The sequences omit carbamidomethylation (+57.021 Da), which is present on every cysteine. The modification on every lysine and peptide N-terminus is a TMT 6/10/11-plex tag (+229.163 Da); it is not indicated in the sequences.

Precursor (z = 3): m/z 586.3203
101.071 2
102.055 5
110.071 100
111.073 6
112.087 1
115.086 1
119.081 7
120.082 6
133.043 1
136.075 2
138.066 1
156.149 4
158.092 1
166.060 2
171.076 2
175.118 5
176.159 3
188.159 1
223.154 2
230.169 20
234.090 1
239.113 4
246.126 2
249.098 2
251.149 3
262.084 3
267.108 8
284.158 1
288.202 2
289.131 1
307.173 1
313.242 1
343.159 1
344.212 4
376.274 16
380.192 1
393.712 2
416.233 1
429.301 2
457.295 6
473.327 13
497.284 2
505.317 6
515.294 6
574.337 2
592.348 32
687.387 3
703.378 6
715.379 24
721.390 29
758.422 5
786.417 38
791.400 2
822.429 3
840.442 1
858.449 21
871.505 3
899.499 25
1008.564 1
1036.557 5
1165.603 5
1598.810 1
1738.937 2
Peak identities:
y1: 376.274
y2: 505.317
y3: 592.348
y4: 721.390
y5: 858.449
b1: 344.212
b2: 457.295
b4: 715.379
b5: 786.417
b6: 899.499
b7: 1036.557
b8: 1165.603
y3-H2O: 574.337
y4-H2O: 703.378
y5-H2O: 840.442
a2: 429.301
a4: 687.387
a5: 758.422
a6: 871.505
a7: 1008.564
internal LH-CO: 223.154
internal HE-CO: 239.113
internal HE-H2O: 249.098
internal LH: 251.149
internal HE: 267.108
internal LHE: 380.192
Imm-E: 102.055
Imm-H: 110.071
cleaved tag: 230.169
Imm-H+i: 111.073
Top candidate: NLEEALHESEK [0.99]
PTMs: only the fixed ones
Molecular formula: C70[13C]8H127N17[15N]2O26
Precursor mass error: -1.0 ppm
Bonds covered: 9 of 10
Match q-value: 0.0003
Source protein: Axonemal dynein light chain domain containing 1 (NEMVEDRAFT_v1g87137, A7RMT0)
Taxon: Nematostella vectensis
Neutral mass: 1755.939 Da

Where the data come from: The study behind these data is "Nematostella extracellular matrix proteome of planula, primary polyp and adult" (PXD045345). Taxonomy: Nematostella vectensis. Sample details: material: decellularized mesoglea (extracellular matrix). Digestion was done with trypsin. Instrument for these spectra: Q Exactive.